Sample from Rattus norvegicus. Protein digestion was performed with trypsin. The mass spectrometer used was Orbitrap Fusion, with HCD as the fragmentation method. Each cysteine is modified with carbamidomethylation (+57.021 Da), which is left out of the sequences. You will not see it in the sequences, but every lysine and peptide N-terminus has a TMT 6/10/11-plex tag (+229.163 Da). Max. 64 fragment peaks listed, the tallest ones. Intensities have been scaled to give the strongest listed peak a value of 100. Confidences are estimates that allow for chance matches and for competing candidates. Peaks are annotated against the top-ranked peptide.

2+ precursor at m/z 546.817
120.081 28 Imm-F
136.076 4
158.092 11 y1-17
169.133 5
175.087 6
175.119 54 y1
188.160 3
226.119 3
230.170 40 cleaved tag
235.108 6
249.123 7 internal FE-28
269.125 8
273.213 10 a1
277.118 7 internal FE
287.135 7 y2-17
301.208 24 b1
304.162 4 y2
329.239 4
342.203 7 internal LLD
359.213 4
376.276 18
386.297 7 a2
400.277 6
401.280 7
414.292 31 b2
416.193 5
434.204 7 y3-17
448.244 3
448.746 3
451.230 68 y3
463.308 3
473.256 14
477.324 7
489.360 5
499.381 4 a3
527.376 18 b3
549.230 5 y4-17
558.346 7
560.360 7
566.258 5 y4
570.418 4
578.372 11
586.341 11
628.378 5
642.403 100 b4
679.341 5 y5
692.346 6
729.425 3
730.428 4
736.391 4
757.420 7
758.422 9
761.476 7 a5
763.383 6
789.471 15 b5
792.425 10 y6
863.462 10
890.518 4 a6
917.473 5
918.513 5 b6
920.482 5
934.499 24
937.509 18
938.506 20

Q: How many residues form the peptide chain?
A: Residues: 7.

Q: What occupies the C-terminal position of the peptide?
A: Arginine, R.

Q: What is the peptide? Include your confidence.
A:
- ALLDFER - 99%